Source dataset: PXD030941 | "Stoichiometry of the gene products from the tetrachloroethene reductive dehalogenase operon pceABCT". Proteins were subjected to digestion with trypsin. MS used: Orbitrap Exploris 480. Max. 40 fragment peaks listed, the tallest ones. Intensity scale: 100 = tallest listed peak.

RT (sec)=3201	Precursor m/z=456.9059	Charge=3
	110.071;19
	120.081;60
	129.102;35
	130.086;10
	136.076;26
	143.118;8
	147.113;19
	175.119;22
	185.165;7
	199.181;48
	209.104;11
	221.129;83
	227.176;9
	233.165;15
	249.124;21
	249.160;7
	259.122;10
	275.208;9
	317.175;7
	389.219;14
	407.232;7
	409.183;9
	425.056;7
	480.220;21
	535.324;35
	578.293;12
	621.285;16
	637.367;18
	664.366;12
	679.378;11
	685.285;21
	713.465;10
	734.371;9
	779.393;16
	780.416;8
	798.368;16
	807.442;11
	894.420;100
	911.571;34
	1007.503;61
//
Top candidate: TFIIDDEPYKK (prob. 99%)
Modified residues: none | Calculated monoisotopic mass: 1367.6973 Da | Intensity explained: 64% | Bonds covered: 8 of 10 | Order taken from the database: T1-F2, P8-Y9
Explained peaks:
147.113,y1+ +K
275.208,y2+ +K
535.324,y4+ +PY
664.366,y5+ +E
779.393,y6+ +D
894.420,y7+ +D
1007.503,y8+ +I
249.124,b2+ +TF
129.102,y1-H2O+
130.086,y1-NH3+
221.129,a2+
199.181,int II-CO
227.176,int II
389.219,int PYK
120.081,immonium F
136.076,immonium Y